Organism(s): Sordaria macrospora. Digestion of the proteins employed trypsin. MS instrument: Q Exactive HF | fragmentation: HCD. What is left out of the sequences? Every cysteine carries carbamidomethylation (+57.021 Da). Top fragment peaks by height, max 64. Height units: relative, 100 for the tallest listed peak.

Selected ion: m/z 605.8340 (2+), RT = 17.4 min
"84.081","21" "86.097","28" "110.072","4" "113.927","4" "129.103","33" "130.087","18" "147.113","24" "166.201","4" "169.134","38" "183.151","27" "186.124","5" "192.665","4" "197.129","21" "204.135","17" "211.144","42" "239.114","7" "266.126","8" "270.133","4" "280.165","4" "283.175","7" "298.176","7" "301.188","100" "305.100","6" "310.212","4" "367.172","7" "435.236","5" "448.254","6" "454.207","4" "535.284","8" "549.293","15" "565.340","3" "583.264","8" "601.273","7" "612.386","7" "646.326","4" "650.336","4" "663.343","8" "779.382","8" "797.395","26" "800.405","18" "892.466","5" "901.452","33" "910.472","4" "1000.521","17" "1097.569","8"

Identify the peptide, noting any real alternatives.
- IPVTHQSFPGK 99%

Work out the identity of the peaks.
147.113 -> y1; 204.135 -> y2; 301.188 -> y3; 448.254 -> y4; 535.284 -> y5; 663.343 -> y6; 800.405 -> y7; 901.452 -> y8; 1000.521 -> y9; 1097.569 -> y10; 549.293 -> y10(2+); 211.144 -> b2; 310.212 -> b3; 910.472 -> b8; 129.103 -> y1-H2O; 130.087 -> y1-NH3; 186.124 -> y2-H2O; 283.175 -> y3-H2O; 646.326 -> y6-NH3; 892.466 -> b8-H2O; 183.151 -> a2; 169.134 -> internal PV-CO; 197.129 -> internal PV; 239.114 -> internal TH; 266.126 -> internal HQ; 280.165 -> internal PVT-H2O; 298.176 -> internal PVT; 367.172 -> internal THQ; 435.236 -> internal PVTH; 454.207 -> internal THQS; 84.081 -> immonium K-NH3; 86.097 -> immonium L/I; 110.072 -> immonium H

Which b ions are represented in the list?
b2, b3 and b8.

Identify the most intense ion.
The peak at m/z 301.188 is the ion y3, which here means the last 3 residues (PGK), charge 1+.